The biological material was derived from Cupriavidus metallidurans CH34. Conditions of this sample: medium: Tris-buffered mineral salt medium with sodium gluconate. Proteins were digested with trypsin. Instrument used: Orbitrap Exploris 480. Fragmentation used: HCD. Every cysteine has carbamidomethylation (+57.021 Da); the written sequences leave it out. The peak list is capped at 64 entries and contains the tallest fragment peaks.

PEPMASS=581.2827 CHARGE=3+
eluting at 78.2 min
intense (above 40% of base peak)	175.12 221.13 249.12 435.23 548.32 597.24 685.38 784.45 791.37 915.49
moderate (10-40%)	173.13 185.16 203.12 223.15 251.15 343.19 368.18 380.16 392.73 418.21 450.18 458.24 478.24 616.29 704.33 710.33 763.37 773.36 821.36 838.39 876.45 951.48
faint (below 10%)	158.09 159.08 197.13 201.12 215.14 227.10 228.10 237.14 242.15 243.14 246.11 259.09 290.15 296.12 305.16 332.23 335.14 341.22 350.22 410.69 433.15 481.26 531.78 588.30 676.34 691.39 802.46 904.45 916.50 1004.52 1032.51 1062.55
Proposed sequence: RGYTPESIQLFCDR - secure
Mods: only the fixed ones
Share of listed intensity explained: 33%
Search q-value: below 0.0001
Protein: Glutamine--tRNA ligase (glnS, Q1LQ72)
Organism: Cupriavidus metallidurans
Measured neutral mass: 1740.826 Da
Stretches of unproven order: R1-T4, P5-E6
Fragment annotation: {"175.12": "y1+", "791.37": "b7+", "597.24": "y4+", "773.36": "b7-H2O+", "710.33": "y5+", "838.39": "y6+", "478.24": "b4+", "704.33": "b6+", "821.36": "y6-NH3+", "876.45": "a8+", "450.18": "y3+", "763.37": "a7+", "951.48": "y7+", "904.45": "b8+", "1032.51": "b9+", "676.34": "a6+", "433.15": "y3-NH3+", "158.09": "y1-NH3+", "410.69": "y6-H2O++", "290.15": "y2+", "1004.52": "a9+"}